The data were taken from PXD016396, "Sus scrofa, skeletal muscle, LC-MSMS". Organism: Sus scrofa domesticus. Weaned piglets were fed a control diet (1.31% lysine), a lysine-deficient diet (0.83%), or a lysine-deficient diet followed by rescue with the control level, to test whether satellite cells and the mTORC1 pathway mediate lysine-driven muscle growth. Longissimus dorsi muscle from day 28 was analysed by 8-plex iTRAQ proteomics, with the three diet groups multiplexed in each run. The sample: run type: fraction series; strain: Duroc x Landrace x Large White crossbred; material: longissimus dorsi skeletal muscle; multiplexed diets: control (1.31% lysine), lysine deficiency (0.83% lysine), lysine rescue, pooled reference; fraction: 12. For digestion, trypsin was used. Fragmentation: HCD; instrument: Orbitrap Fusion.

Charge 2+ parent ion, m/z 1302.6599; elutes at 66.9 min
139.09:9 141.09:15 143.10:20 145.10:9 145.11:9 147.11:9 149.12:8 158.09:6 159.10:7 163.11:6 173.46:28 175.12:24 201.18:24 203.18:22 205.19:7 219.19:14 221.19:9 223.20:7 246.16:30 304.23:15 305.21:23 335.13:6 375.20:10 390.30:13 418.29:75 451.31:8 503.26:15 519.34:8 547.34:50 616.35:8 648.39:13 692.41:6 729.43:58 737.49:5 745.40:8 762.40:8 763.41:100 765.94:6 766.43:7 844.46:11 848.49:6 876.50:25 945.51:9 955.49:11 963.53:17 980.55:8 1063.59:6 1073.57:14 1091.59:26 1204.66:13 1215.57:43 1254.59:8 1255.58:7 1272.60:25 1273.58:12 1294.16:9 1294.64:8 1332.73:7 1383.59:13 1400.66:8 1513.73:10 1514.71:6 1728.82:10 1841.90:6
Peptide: (itraq8)-LETDISQIQGEME(-h2o)DIIQEAR - medium, 65%; alternatively (itraq8)-LETDISQIQGE(-h2o)MEDIIQEAR - very low, 15%; alternatively (itraq8)-LETDISQIQGEMED(-h2o)IIQEAR - very low, 10%
Measured neutral mass: 2603.305 Da
Peak assignments, assuming the first:
ion	m/z
y1-NH3	158.09
y1	175.12
y2	246.16
y3	375.20
a1	390.30
b1	418.29
y4	503.26
a2	519.34
b2	547.34
y5	616.35
b3	648.39
y6	729.43
b4-H2O	745.40
b4	763.41
y7	844.46
b5	876.50
b6-H2O	945.51
y8	955.49
b6	963.53
a7	1063.59
b7-H2O	1073.57
b7	1091.59
b8	1204.66
y10	1215.57
y11-H2O	1254.59
y11	1272.60
precursor-NH3²⁺	1294.16
b9	1332.73
y12	1400.66
y13	1513.73
y15	1728.82
y16	1841.90